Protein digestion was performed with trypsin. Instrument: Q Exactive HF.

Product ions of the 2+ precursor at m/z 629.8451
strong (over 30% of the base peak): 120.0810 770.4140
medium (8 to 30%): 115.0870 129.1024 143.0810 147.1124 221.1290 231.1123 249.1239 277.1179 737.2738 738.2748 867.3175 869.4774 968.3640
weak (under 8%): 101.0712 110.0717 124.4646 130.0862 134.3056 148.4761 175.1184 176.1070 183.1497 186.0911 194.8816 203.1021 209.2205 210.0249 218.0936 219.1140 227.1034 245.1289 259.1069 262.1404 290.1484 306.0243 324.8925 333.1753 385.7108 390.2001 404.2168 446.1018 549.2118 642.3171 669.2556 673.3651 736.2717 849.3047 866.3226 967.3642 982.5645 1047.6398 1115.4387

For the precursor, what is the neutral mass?
1257.676 Da, from (m/z − 1.00728) × 2.

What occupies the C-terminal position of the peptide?
The residue is lysine (K).

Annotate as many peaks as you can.
| m/z | ion |
|---|---|
| 147.11 | y1 |
| 770.41 | y7 |
| 385.71 | y7^2 |
| 869.48 | y8 |
| 982.56 | y9 |
| 277.12 | b2 |
| 390.20 | b3 |
| 129.10 | y1-18 |
| 130.09 | y1-17 |
| 259.11 | b2-18 |
| 249.12 | a2 |
| 227.10 | int EP |
| 120.08 | F immonium |

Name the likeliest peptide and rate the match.
EFLVPSREPGK (prob. 99%)

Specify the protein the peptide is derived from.
Aspartate--tRNA ligase, mitochondrial (DARS2, Q6PI48), residues 225 to 235.

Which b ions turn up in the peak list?
b2 and b3.

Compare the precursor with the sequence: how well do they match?
The expected m/z is 629.8431, making the error +3.1 ppm.

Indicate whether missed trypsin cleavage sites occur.
1 altogether: after R7.